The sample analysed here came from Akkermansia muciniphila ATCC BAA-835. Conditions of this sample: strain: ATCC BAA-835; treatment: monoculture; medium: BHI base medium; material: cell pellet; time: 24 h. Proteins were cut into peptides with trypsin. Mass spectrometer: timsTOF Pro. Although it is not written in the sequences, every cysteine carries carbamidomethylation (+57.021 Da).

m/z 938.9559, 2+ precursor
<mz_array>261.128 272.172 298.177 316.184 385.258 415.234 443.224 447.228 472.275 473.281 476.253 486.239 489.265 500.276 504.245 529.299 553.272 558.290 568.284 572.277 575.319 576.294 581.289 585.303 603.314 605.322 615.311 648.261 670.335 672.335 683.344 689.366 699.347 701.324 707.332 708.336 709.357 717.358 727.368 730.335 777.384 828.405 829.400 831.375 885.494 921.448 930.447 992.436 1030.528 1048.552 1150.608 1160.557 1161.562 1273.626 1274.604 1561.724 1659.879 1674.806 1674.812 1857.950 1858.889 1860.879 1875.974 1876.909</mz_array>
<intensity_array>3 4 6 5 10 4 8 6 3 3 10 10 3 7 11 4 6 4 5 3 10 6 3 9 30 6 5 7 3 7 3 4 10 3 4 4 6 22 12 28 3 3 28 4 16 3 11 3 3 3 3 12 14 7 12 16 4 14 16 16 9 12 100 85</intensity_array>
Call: TTLMGVNPAYVN(deam)DDLPR
Confidence in the match: almost certain
Lower-ranked matches: none found
Mods: deamidation on N12
Formula: C81H129N21O28S
Precursor error: -3.4 ppm
Intensity explained: 56%
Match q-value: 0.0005
Peak labels: y2 (272.172), b3-H2O (298.177), b3 (316.184), y3 (385.258), b4 (447.228), a5 (476.253), b5-H2O (486.239), y4 (500.276), b5 (504.245), y10-NH3++ (572.277), a6 (575.319), b6-H2O (585.303), b6 (603.314), y5 (615.311), a7 (689.366), b7-H2O (699.347), y13-NH3++ (707.332), b7 (717.358), y6 (730.335), y7 (829.400), prec-NH3++ (930.447), y10 (1160.557), y10 M+1 (1161.562), y11 (1274.604), y14 (1561.724), y15 (1674.812), prec (1876.909)